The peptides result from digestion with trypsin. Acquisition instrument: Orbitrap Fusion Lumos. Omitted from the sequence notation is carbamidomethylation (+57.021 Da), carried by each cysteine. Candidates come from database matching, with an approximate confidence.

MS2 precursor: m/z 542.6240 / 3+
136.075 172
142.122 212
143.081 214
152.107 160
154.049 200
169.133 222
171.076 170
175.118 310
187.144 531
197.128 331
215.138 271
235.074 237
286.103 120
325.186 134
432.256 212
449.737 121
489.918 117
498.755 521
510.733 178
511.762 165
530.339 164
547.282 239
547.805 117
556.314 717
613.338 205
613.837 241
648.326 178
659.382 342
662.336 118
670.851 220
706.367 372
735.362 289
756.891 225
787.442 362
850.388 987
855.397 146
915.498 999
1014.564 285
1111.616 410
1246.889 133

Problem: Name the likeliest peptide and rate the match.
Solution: {"LTADNPVQQENLRK": 0.99}

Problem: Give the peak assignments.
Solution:
187.144  a2
197.128  b2-H2O
215.138  b2
325.186  PVQ internal
449.737  y7-NH3^2
530.339  y4
547.805  y9-NH3^2
556.314  y9^2
613.338  y10^2
613.837  y10^2 iso1
659.382  y5
662.336  y11-NH3^2
670.851  y11^2
706.367  y12^2
756.891  y13^2
787.442  y6
915.498  y7
1014.564  y8
1111.616  y9

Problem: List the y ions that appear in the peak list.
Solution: y4, y5, y6, y7, y8, y9, y10, y11, y12 and y13.